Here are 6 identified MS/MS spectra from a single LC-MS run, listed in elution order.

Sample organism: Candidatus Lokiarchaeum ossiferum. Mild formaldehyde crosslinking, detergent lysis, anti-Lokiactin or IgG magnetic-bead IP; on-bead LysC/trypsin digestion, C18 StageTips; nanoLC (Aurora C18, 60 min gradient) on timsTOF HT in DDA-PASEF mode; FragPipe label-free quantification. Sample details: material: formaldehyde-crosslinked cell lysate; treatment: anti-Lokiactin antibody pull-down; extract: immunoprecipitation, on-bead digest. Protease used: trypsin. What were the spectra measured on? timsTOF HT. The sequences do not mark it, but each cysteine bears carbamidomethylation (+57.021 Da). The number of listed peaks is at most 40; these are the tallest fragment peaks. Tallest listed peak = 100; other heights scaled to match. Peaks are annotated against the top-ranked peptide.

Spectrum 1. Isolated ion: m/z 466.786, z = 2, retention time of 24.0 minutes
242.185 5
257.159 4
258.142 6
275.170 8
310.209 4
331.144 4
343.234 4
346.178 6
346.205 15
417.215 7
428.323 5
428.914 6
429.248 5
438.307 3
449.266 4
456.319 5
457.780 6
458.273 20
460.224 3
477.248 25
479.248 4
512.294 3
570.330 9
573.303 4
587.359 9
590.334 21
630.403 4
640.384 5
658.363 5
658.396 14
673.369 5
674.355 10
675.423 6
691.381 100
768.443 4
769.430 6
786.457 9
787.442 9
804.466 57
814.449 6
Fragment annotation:
275.170	y2+
346.205	y3+
477.248	y4+
590.334	y5+
691.381	y6+
804.466	y7+
242.185	b2+
343.234	b3+
456.319	b4+
587.359	b5+
658.396	b6+
786.457	b7+
257.159	y2-H2O+
258.142	y2-NH3+
460.224	y4-NH3+
573.303	y5-NH3+
673.369	y6-H2O+
674.355	y6-NH3+
787.442	y7-NH3+
438.307	b4-H2O+
570.330	b5-NH3+
640.384	b6-H2O+
768.443	b7-H2O+
769.430	b7-NH3+
428.323	a4+
630.403	a6+
457.780	precursor-H2O++
458.273	precursor-NH3++
331.144	internal MAQ
346.178	internal TIM
417.215	internal TIMA
Peptide matches:
#1 KLTIMAQK: 0.99
Bond coverage: 7 of 7 | Precursor neutral mass: 931.557 Da

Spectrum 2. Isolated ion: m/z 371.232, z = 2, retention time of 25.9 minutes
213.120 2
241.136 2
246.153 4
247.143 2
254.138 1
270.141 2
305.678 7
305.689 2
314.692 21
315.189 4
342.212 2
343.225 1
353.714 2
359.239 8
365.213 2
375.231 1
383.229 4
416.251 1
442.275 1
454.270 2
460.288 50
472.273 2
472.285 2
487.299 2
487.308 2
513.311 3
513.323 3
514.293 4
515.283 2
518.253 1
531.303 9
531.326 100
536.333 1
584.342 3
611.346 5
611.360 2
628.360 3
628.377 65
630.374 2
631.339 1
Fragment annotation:
246.153	y2+
359.239	y3+
460.288	y4+
531.326	y5+
628.377	y6+
314.692	y6++
383.229	b4+
342.212	y3-NH3+
442.275	y4-H2O+
513.311	y5-H2O+
514.293	y5-NH3+
611.346	y6-NH3+
305.689	y6-H2O++
Peptide matches:
#1 LPATLAR: 0.99
Bond coverage: 5 of 6 | Precursor neutral mass: 740.449 Da

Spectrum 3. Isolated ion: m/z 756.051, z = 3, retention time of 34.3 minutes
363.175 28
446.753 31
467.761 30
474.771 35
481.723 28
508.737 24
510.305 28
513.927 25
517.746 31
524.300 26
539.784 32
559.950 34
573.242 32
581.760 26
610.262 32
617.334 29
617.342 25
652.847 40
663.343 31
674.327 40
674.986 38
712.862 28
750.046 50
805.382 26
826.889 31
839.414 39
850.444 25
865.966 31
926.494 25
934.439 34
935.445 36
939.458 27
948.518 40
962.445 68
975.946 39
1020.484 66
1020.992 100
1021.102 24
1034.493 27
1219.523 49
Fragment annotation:
962.445	y9+
481.723	y9++
581.760	y11++
1219.523	y12+
934.439	y18++
1020.484	y20++
948.518	b9+
474.771	b9++
524.300	b10++
617.334	b12++
652.847	b13++
939.458	b19++
508.737	y10-NH3++
573.242	y11-NH3++
750.046	precursor-H2O+++
1020.992	y20++ isotope
Peptide matches:
#1 ILTANGHQIVGEADSANEGIEK: 0.90
Bond coverage: 8 of 21 | Precursor neutral mass: 2265.131 Da

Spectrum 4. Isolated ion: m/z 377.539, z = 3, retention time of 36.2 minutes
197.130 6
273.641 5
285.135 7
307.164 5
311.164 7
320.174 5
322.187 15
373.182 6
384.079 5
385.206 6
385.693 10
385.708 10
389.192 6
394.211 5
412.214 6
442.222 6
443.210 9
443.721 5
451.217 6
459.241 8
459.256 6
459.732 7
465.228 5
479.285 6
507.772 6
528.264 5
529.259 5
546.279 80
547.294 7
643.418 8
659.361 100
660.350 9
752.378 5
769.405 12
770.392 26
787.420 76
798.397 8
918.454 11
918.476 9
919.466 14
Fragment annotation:
322.187	y2+
459.241	y3+
546.279	y4+
273.641	y4++
659.361	y5+
787.420	y6+
394.211	y6++
918.454	y7+
459.732	y7++
442.222	y3-NH3+
528.264	y4-H2O+
529.259	y4-NH3+
769.405	y6-H2O+
770.392	y6-NH3+
385.206	y6-H2O++
451.217	y7-NH3++
285.135	internal HF
Peptide matches:
#1 VLMQISHFR: 0.99
Bond coverage: 6 of 8 | Precursor neutral mass: 1129.595 Da

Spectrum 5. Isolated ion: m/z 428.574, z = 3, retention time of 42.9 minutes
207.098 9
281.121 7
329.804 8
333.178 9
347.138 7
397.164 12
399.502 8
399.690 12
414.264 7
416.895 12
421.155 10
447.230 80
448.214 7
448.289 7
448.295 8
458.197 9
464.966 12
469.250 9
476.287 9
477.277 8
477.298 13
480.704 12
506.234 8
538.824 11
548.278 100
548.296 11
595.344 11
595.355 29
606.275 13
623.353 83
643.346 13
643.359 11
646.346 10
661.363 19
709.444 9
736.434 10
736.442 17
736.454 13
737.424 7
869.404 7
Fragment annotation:
447.230	y4+
548.278	y5+
661.363	y6+
476.287	b4+
623.353	b5+
736.442	b6+
643.346	y6-H2O+
469.250	y8-H2O++
448.289	a4+
Peptide matches:
#1 KLSFFLTNASR: 0.90
Bond coverage: 4 of 10 | Precursor neutral mass: 1282.700 Da

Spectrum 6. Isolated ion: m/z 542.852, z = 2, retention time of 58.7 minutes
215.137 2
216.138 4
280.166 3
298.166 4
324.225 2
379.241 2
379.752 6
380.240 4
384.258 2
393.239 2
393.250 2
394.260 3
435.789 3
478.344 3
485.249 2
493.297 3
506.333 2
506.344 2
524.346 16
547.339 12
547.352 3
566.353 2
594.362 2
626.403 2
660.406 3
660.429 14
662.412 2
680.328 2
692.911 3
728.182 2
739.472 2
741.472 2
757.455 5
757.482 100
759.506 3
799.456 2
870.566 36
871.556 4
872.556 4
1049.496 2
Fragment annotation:
547.339	y5+
660.429	y6+
757.482	y7+
379.241	y7++
870.566	y8+
435.789	y8++
215.137	b2+
216.138	y2-H2O+
739.472	y7-H2O+
524.346	internal PISLL
Peptide matches:
#1 TLLPISLLSK: 0.90
Bond coverage: 4 of 9 | Precursor neutral mass: 1083.689 Da